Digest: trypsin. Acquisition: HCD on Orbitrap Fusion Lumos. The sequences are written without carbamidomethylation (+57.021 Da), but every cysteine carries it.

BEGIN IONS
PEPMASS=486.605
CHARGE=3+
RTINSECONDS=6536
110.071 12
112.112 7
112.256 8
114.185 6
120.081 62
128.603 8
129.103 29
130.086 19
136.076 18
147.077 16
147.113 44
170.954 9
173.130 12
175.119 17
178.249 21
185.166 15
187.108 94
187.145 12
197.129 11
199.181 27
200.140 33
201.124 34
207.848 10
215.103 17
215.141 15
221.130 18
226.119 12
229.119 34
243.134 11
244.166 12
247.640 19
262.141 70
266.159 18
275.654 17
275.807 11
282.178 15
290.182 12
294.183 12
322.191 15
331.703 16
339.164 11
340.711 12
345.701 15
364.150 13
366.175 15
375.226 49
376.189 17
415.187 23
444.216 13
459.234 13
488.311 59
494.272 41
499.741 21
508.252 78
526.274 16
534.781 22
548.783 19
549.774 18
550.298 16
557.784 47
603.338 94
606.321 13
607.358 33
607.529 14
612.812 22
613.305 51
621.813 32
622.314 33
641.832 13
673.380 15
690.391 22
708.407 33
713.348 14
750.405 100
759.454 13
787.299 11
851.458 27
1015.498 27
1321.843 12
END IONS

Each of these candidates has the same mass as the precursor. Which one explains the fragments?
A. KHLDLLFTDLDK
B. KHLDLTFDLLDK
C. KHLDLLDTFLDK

B, KHLDLTFDLLDK. Matched b and y fragment ions: 8 for A, 12 for B and 8 for C.

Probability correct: 99%
Assignments: y6 (750.405) | y5 (603.338) | y2 (262.141) | immonium F (120.081) | y4 (488.311) | y3 (375.226) | y1 (147.113) | b4 (494.272) | b5 (607.358) | b6 (708.407) | y1-18 (129.103) | y7 (851.458) | b6-18 (690.391) | y1-17 (130.086) | b4^2 (247.640) | b2 (266.159) | int FDL (376.189) | b6-18^2 (345.701) | int TFD (364.150) | immonium H (110.071)